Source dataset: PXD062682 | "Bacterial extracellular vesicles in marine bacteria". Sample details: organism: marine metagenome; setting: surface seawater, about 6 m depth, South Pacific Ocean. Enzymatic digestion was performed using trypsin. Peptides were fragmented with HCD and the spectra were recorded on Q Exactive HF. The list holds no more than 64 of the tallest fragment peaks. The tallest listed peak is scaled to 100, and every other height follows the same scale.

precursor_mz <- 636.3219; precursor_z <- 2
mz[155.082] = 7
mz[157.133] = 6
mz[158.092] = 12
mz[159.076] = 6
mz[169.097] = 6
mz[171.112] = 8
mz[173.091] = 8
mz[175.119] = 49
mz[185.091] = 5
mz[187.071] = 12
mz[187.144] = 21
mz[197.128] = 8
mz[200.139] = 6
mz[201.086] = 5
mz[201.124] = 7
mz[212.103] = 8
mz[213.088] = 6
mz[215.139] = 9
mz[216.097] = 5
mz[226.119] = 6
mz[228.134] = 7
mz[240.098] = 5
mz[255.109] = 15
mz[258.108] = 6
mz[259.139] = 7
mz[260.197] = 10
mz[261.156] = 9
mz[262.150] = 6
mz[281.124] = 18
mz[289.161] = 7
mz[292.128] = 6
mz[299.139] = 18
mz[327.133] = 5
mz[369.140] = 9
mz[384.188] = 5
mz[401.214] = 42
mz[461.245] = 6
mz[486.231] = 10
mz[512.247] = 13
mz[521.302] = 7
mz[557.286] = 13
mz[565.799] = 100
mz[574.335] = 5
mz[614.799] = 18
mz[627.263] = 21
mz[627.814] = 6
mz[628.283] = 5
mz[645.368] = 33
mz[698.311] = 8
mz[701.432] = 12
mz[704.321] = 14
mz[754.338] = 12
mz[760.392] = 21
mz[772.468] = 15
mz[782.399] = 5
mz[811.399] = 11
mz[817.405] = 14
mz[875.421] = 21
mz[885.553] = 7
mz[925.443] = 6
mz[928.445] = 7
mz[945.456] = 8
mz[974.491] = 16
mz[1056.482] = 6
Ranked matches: {"(+26.02)-DRVDDALNATR": "strong, 85%"}
Mods: an acetaldehyde adduct on the N-terminus | Calculated mass: 1270.6266 Da | Matched intensity: 50% | Bond coverage: 9 of 10 | Residues the ladder does not order: A9-T10
Peak identities: int. AT-H2O at 155.082, y1-NH3+ at 158.092, int. DA-CO at 159.076, int. AT at 173.091, y1+ at 175.119, int. DA at 187.071, int. LN-CO at 200.139, int. LN at 228.134, y2-NH3+ at 259.139, b2-NH3+ at 281.124, y4+ at 461.245, int. RVDD at 486.231, b4+ at 512.247, y10-NH3++ at 557.286, y10++ at 565.799, y5+ at 574.335, parent-NH3++ at 627.814, y6+ at 645.368, b6+ at 698.311, y7+ at 760.392, b7+ at 811.399, y8+ at 875.421, b8+ at 925.443, y9+ at 974.491